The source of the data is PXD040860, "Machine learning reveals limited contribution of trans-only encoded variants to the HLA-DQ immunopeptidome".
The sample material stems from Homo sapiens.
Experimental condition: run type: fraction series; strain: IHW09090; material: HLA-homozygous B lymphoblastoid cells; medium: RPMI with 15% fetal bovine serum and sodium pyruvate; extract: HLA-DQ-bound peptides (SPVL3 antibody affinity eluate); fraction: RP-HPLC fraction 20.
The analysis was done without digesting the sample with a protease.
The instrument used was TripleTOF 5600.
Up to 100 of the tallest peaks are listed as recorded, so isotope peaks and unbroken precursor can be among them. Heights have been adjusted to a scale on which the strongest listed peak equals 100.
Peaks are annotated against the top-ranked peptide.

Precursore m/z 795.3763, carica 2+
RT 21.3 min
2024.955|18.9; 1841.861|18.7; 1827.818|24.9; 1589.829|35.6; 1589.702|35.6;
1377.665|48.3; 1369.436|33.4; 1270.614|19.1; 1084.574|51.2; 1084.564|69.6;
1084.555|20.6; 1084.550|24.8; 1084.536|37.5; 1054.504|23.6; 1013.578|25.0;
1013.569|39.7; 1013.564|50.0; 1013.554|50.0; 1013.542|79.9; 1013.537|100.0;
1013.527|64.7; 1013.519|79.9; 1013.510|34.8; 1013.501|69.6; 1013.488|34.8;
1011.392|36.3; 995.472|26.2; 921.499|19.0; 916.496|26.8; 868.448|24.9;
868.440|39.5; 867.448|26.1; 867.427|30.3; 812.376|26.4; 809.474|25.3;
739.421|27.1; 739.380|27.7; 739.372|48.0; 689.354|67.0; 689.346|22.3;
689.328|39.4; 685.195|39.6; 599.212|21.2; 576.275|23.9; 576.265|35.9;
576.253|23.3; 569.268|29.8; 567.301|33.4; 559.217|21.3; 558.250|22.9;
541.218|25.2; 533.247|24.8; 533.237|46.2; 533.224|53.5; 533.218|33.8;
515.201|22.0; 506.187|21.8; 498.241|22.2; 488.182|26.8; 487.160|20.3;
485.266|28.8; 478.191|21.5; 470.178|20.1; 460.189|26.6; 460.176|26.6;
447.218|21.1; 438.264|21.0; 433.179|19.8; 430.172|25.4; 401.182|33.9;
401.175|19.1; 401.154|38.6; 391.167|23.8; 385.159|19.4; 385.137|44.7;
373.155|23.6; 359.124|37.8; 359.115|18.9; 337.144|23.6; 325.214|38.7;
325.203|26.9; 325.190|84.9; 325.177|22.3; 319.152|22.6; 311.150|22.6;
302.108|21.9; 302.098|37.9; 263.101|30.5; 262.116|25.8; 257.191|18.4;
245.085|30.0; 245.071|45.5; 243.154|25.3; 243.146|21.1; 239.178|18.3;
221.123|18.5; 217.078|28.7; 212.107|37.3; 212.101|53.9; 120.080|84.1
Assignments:
120.080  immonium F
302.098  b(3)
359.124  b(4)
447.218  y(4)
478.191  a(5)
488.182  b(5)-H2O
506.187  b(5)
558.250  y(5)-H2O
559.217  b(6)-H2O
576.265  y(5)
689.346  y(6)
1013.527  y(9)
1084.564  y(10)
Sequence: DEGGFAPNILENKEG, 90%
Mods: none | Monoisotopic mass: 1588.7369 Da | Bonds covered: 7 of 14 | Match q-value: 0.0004 | Species: Homo sapiens